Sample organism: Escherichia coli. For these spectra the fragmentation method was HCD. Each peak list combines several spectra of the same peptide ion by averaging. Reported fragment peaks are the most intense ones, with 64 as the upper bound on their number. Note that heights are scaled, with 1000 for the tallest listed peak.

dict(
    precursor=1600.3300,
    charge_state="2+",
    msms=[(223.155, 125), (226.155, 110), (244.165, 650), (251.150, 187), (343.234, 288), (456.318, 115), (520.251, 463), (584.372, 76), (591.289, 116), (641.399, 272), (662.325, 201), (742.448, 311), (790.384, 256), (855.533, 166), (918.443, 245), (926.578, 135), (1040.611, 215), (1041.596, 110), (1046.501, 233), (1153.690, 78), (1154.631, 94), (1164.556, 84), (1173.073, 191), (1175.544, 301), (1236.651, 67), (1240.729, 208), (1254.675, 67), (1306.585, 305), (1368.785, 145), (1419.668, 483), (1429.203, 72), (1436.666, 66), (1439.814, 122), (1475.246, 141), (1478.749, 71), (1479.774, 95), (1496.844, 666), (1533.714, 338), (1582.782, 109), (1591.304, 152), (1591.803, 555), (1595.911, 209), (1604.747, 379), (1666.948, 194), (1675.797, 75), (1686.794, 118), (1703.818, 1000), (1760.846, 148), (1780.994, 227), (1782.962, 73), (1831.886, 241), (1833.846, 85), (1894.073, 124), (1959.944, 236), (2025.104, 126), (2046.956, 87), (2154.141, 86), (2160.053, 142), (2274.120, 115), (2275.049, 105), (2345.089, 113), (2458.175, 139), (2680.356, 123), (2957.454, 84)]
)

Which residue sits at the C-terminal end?
Lysine, symbol K.

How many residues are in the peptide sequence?
Residues: 31.

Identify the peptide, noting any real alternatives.
#1 HIGPDAAQQQEMLNAVGAQSLNALTGQIVPK (prob. 99%)

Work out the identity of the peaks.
[(244.165, "y2"), (343.234, "y3"), (456.318, "y4"), (584.372, "y5"), (641.399, "y6"), (742.448, "y7"), (855.533, "y8"), (1040.611, "y10"), (1153.690, "y11"), (1240.729, "y12"), (1368.785, "y13"), (1439.814, "y14"), (1496.844, "y15"), (1595.911, "y16"), (1666.948, "y17"), (1780.994, "y18"), (1894.073, "y19"), (2025.104, "y20"), (2154.141, "y21"), (1475.246, "y29++"), (251.150, "b2"), (520.251, "b5"), (591.289, "b6"), (662.325, "b7"), (790.384, "b8"), (918.443, "b9"), (1046.501, "b10"), (1175.544, "b11"), (1306.585, "b12"), (1419.668, "b13"), (1533.714, "b14"), (1604.747, "b15"), (1703.818, "b16"), (1760.846, "b17"), (1831.886, "b18"), (1959.944, "b19"), (2046.956, "b20"), (2160.053, "b21"), (1173.073, "b23++"), (1429.203, "b28++"), (1478.749, "b29++"), (226.155, "y2-H2O"), (1686.794, "b16-NH3"), (1164.556, "b23-NH3++"), (223.155, "a2"), (1591.803, "prec-NH3++")]

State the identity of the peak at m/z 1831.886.
That peak, m/z 1831.886, is b18: the first 18 residues (HIGPDAAQQQEMLNAVGA), charge 1+.

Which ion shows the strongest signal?
m/z 1703.818: b16, the first 16 residues (HIGPDAAQQQEMLNAV), charge 1+.